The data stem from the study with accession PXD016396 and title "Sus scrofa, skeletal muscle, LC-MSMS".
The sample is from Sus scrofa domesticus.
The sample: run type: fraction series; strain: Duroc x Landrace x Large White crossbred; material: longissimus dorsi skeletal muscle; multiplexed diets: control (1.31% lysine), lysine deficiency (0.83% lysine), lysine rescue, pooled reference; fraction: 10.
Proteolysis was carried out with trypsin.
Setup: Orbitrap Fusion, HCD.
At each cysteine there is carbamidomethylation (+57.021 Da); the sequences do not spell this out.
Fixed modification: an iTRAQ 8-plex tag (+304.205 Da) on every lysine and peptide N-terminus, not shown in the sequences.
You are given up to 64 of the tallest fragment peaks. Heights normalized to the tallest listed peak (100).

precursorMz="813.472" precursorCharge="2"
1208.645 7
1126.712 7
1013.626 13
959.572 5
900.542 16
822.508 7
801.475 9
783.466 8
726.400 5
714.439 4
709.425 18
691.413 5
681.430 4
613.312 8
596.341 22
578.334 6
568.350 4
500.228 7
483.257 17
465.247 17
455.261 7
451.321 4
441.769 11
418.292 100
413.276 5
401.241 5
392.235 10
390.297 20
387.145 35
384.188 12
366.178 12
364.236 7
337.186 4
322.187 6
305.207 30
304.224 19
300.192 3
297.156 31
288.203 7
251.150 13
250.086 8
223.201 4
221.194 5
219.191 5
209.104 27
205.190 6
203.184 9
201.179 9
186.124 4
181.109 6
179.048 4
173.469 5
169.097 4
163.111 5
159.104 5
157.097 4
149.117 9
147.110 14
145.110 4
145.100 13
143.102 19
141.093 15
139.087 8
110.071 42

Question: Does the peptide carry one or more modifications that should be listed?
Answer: None to report.

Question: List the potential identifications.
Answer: {"IPAQSVILLHAC": "99%"}

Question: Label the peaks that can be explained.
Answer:
H immonium: 110.071
y1: 179.048
y2: 250.086
int PAQ: 297.156
int SVI: 300.192
int LHA: 322.187
int LLH: 364.236
int PAQS: 384.188
y3: 387.145
a1: 390.297
int SVIL: 413.276
b1: 418.292
int PAQSV: 483.257
y4: 500.228
int PAQSVI: 596.341
y5: 613.312
b4: 714.439
y6: 726.400
b5-H2O: 783.466
b5: 801.475
b6: 900.542
b7: 1013.626
b8: 1126.712
y11: 1208.645